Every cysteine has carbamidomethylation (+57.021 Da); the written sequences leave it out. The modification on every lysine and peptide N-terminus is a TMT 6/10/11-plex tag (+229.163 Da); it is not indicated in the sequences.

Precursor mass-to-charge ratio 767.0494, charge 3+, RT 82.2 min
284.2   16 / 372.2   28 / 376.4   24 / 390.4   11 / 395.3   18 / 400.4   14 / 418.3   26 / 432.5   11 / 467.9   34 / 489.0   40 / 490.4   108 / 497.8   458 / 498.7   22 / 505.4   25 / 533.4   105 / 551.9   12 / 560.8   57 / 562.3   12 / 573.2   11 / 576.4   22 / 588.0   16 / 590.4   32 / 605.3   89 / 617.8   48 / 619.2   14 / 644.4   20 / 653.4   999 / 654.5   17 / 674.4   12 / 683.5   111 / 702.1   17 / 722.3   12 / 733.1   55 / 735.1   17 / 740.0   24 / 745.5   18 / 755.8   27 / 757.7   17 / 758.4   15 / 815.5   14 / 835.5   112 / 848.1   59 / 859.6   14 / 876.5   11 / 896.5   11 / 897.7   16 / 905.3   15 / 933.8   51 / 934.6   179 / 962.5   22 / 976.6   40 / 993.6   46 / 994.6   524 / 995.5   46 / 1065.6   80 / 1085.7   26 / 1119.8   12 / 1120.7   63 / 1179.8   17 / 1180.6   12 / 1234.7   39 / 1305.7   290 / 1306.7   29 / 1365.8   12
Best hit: EEM(+15.99)TVVWNAPEYDGGK
Conf.: secure
Mods: oxidation on M3; Molecular formula: C96[13C]8H157N21[15N]2O33S; Calculated monoisotopic mass: 2298.1244 Da; Explained intensity: 80%; Bonds covered: 8 of 15; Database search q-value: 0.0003; Source protein: Titin (Ttn, A2ASS6); Neutral mass: 2298.126 Da; Order not shown by the fragments: E1-V5, P10-Y12
Peak assignments:
- y1, 376.4
- y3, 490.4
- y7^2, 497.8
- y8^2, 533.4
- y9^2, 590.4
- y4, 605.3
- b8^2, 617.8
- b9^2, 653.4
- y10^2, 683.5
- y11^2, 733.1
- b5, 835.5
- b12^2, 848.1
- b6, 934.6
- y7-H2O, 976.6
- y7, 994.6
- y7 iso1, 995.5
- y8, 1065.6
- b7, 1120.7
- b8, 1234.7
- b9, 1305.7
- b9 iso1, 1306.7

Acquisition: The sample originates from Mus musculus. Proteins were digested with trypsin. MS/MS on Orbitrap Fusion, fragmentation by CID. Fragment tolerance: 0.5 m/z.